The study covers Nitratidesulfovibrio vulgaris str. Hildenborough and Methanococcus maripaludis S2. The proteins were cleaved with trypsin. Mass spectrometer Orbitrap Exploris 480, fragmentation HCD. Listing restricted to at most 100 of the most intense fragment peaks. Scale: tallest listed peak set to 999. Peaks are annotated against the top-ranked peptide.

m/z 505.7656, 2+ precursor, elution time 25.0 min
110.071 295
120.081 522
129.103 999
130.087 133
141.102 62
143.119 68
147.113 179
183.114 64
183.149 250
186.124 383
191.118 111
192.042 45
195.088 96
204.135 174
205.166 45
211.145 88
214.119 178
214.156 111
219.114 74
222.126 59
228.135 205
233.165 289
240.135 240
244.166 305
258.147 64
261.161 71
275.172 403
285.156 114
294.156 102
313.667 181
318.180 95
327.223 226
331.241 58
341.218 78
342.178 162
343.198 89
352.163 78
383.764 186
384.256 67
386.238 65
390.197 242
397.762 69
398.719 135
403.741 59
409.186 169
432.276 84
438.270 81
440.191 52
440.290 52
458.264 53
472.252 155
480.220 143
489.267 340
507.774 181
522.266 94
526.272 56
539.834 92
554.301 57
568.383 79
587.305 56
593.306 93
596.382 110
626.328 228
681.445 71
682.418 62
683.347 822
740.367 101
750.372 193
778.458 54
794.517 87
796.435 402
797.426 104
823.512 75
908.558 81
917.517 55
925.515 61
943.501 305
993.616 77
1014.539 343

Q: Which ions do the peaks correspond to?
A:
ion	m/z
y1	147.113
y2	244.166
y4	458.264
y5	587.305
y5(2+)	294.156
y6	750.372
b2	261.161
y1-18	129.103
y1-17	130.087
a2	233.165
immonium F	120.081

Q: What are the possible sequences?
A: LFYEVDPK (prob. 0.95)

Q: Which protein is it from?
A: F420-dependent formate dehydrogenase 1 subunit beta (fdhB1, Q6LXQ2, Methanococcus maripaludis), residues 139 to 146.

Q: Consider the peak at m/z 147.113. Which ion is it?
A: It is y1 at m/z 147.113: the last residue (K), charge 1+.

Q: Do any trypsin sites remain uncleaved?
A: No missed cleavages.

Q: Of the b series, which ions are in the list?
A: b2.